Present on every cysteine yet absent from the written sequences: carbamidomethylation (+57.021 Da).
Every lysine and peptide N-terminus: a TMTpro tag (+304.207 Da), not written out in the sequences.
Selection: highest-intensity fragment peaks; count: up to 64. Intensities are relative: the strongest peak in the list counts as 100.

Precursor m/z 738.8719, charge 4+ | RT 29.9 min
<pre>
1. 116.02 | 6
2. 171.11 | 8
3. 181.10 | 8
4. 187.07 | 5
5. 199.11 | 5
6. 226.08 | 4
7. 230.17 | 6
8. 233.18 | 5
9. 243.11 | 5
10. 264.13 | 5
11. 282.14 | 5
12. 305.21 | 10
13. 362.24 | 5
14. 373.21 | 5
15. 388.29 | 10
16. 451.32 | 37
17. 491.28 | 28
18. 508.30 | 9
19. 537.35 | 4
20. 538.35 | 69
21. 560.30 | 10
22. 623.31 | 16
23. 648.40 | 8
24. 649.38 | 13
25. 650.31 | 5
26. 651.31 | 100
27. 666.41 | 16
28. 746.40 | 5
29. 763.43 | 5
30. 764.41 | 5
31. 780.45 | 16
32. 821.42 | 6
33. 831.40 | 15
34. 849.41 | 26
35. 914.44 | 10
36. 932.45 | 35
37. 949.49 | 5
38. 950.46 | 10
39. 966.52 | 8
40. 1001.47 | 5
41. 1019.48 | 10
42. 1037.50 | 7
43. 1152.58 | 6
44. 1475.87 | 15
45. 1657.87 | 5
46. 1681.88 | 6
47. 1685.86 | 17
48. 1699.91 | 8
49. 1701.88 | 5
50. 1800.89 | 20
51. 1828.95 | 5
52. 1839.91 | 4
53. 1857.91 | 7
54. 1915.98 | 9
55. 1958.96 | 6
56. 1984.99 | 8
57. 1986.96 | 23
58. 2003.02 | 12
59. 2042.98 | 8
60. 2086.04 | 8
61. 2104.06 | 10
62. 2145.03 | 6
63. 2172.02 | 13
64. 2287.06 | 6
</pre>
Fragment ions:
451.32 y_1
538.35 y_2
666.41 y_3
780.45 y_4
966.52 y_6
1152.58 y_8
1699.91 y_10
1828.95 y_11
1915.98 y_12
2003.02 y_13
2104.06 y_14
362.24 b_1
491.28 b_2
651.31 b_3
849.41 b_5
950.46 b_6
1685.86 b_10
1800.89 b_11
1857.91 b_12
1986.96 b_13
2287.06 b_16
648.40 y_3-H2O
649.38 y_3-NH3
763.43 y_4-NH3
949.49 y_6-NH3
1984.99 y_13-H2O
2086.04 y_14-H2O
831.40 b_5-H2O
932.45 b_6-H2O
1019.48 b_7-H2O
1839.91 b_12-H2O
623.31 a_3
821.42 a_5
1657.87 a_10
1958.96 a_13
171.11 internal PT-CO
181.10 internal PT-H2O
187.07 internal GE
199.11 internal PT
243.11 internal NQ
764.41 internal SEKD
305.21 tag ion
Peptide: GECPTTSSEKDGEGENQSK (prob. 0.99)
Modified residues: only the fixed ones | Calculated mass: 2951.4600 Da | Cleavages seen: 16 of 18 | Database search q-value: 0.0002 | Protein's organism: Rattus norvegicus | Measured neutral mass: 2951.458 Da | Residues the ladder does not order: P4-T5, G14-E15

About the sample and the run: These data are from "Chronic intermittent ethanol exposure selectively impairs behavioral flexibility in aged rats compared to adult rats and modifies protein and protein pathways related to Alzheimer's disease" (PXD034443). Species: Rattus norvegicus. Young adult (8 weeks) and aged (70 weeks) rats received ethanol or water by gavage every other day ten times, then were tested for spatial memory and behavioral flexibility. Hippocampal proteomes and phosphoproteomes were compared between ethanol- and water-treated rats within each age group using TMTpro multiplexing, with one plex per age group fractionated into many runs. Proteins were subjected to digestion with trypsin. The experiment used Q Exactive HF as its mass spectrometer.